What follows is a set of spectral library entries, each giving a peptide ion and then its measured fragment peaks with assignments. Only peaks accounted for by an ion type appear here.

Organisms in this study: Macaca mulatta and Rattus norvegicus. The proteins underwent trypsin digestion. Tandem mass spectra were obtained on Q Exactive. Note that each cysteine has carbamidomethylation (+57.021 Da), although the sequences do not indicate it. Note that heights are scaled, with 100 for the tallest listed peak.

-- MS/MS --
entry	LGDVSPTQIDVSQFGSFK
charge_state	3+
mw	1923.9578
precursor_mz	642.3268
|n|m/z|height|label|
|:---|:---|:---|:---|
|1|147.113|7|y(1)+|
|2|159.113|5|int VS-CO|
|3|171.113|15|b(2)+|
|4|187.108|27|int VS|
|5|199.107|9|int PT|
|6|201.122|5|int ID-CO|
|7|215.101|5|int DV|
|8|216.099|6|int SQ|
|9|229.118|9|int ID|
|10|230.113|7|int TQ|
|11|242.150|5|int QI|
|12|286.139|40|b(3)+|
|13|294.181|19|y(2)+|
|14|309.155|7|int PTQ-H2O|
|15|327.166|30|int PTQ|
|16|381.213|16|y(3)+|
|17|414.196|14|int SPTQ|
|18|420.226|5|y(4)-H2O+|
|19|438.234|33|y(4)+|
|20|440.249|5|int PTQI|
|21|454.228|9|b(5)-H2O+|
|22|472.240|30|b(5)+|
|23|555.275|32|int PTQID|
|24|567.291|4|y(5)-H2O+|
|25|585.300|51|y(5)+|
|26|696.338|15|y(6)-NH3+|
|27|713.362|19|y(6)+|
|28|798.401|26|b(8)+|
|29|800.392|100|y(7)+|
|30|899.458|42|y(8)+|
|31|996.487|5|y(9)-H2O+|
|32|1014.487|80|y(9)+|
|33|1026.504|9|b(10)+|
|34|1127.578|40|y(10)+|
Est. probability: 0.98